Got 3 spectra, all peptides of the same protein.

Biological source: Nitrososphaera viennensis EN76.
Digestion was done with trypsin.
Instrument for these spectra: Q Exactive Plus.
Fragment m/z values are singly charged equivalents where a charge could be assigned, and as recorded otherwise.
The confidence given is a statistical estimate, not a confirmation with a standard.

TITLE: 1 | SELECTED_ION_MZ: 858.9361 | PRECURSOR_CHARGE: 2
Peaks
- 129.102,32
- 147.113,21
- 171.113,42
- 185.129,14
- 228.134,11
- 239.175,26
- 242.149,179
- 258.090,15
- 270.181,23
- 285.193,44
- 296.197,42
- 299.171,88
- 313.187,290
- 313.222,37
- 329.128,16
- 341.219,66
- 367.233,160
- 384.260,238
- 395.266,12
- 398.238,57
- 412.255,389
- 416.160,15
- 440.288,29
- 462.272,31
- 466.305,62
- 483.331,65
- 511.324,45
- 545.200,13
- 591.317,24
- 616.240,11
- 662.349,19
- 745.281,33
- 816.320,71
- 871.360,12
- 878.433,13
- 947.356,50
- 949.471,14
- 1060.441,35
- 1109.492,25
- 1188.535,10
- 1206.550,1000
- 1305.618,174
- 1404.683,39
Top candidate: AGLAVVPC[Carbamidomethyl]ASEAEAMLK [0.99]
Assigned peaks: 1206.550 [y11]; 412.255 [b5]; 313.187 [b4]; 384.260 [a5]; 242.149 [b3]; 1305.618 [y12]; 367.233 [AVVP internal]; 341.219 [GLAV internal]; 483.331 [a6]; 511.324 [b6]; 285.193 [a4]; 171.113 [GL internal]; 296.197 [VVP internal]; 1404.683 [y13]; 129.102 [y1-H2O]; 462.272 [y4]; 1109.492 [y10]; 591.317 [y5]; 270.181 [AVV internal]; 147.113 [y1]; 662.349 [y6]; 329.128 [PC[Carbamidomethyl]A internal]; 416.160 [PC[Carbamidomethyl]AS internal]; 258.090 [PC[Carbamidomethyl] internal]; 949.471 [y9]; 185.129 [LA internal]; 545.200 [PC[Carbamidomethyl]ASE internal]; 878.433 [y8]; 616.240 [PC[Carbamidomethyl]ASEA internal]; 1188.535 [y11-H2O]

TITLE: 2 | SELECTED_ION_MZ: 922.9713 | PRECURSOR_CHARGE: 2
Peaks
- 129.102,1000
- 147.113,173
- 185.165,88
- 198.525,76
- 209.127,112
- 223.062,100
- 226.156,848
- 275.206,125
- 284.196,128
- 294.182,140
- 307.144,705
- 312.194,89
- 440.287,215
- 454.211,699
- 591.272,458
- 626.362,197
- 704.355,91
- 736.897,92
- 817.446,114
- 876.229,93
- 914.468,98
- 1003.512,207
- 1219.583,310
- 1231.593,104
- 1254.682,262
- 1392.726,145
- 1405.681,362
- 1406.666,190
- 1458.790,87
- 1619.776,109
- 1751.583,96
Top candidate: KPTLWSEADILHFC[Carbamidomethyl]K [0.99]
Assigned peaks: 129.102 [y1-H2O]; 226.156 [b2]; 307.144 [y2]; 454.211 [y3]; 591.272 [y4]; 1405.681 [y11]; 1219.583 [y10]; 1254.682 [b11]; 440.287 [b4]; 1003.512 [y8]; 626.362 [b5]; 147.113 [y1]; 294.182 [PTL-H2O internal]; 817.446 [y6]; 209.127 [b2-NH3]; 1619.776 [y13]; 914.468 [precursor-NH3++]; 704.355 [y5]; 312.194 [PTL internal]

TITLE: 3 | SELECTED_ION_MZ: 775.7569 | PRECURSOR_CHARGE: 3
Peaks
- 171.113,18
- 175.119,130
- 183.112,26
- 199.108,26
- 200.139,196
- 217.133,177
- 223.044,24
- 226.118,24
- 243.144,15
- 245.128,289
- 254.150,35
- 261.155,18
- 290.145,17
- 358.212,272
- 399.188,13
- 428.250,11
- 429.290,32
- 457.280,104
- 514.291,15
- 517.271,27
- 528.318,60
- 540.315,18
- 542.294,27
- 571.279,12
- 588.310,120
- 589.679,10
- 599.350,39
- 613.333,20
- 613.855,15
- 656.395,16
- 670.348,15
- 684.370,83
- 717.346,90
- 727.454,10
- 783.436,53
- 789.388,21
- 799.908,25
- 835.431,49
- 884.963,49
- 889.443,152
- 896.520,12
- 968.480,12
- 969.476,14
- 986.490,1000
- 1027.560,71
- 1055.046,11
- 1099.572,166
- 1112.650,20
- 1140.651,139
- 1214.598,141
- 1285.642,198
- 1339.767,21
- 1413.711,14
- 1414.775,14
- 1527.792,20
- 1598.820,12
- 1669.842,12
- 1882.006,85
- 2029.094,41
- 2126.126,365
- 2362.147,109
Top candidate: AKPFLVAANKADLPTAEANIDR [0.99]
Assigned peaks: 986.490 [y9]; 2126.126 [y20]; 245.128 [PF internal]; 358.212 [PFL internal]; 1285.642 [y12]; 200.139 [b2]; 217.133 [PF-CO internal]; 1099.572 [y10]; 889.443 [y8]; 1214.598 [y11]; 175.119 [y1]; 588.310 [y5]; 457.280 [PFLV internal]; 717.346 [y6]; 1882.006 [y18]; 528.318 [PFLVA internal]; 884.963 [y17++]; 835.431 [y16++]; 2029.094 [y19]; 517.271 [y4]; 183.112 [b2-NH3]; 199.108 [PT internal]; 799.908 [y15++]; 1339.767 [b13]; 1527.792 [y14]; 171.113 [VA internal]; 540.315 [b5-NH3]; 290.145 [y2]; 243.144 [NK internal]; 613.855 [b12++]; 1413.711 [y13]; 969.476 [y9-NH3]; 399.188 [PTAE internal]; 1669.842 [y16]; 571.279 [y5-NH3]; 1598.820 [y15]; 968.480 [y9-H2O]; 1055.046 [y20-NH3++]; 428.250 [KADL internal]; 727.454 [b7]

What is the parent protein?
GTP binding protein (NVIE_013600, A0A060HG46).

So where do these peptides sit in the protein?
KPTLWSEADILHFCK (209-223), AKPFLVAANKADLPTAEANIDR (229-250), AGLAVVPCASEAEAMLK (254-270).

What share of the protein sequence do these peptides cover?
Coverage by residue: 54 of 412 (13%).